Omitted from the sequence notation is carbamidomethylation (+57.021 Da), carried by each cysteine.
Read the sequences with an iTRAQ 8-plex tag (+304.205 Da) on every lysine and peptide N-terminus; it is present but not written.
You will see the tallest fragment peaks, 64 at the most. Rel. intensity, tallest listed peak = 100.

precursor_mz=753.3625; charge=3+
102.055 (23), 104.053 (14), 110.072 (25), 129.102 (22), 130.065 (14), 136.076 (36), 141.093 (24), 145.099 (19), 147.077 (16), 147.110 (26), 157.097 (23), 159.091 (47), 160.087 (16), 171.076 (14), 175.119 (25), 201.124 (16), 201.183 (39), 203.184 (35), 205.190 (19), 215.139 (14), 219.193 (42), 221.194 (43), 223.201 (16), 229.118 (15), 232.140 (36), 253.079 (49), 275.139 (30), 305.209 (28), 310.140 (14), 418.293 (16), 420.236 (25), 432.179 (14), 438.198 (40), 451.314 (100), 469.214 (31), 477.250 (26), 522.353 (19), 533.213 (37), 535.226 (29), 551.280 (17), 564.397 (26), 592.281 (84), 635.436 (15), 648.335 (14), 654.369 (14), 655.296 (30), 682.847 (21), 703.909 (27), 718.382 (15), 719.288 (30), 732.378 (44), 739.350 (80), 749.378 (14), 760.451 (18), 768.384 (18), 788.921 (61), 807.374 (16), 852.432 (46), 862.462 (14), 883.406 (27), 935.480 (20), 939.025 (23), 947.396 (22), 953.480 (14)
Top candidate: GDDFLTSGTLDLWGM[Oxidation]N[Ammonia-loss]GR, probability 0.70
Observed mass: 2257.066 Da
Peak assignments:
175.12 y1
232.14 y2
533.21 y5
719.29 y6
947.40 y8
592.28 b3
739.35 b4
852.43 b5
953.48 b6
469.21 y5-CH4SO
104.05 imm M
159.09 imm W
305.21 tag ion

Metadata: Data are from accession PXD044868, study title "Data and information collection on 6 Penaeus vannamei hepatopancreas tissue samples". The sample under study is from Penaeus vannamei. The sample: material: hepatopancreas; treatment: white spot syndrome virus infection; time: 12 h post infection. Peptides were generated by digestion with trypsin. Analysis was carried out on Q Exactive HF.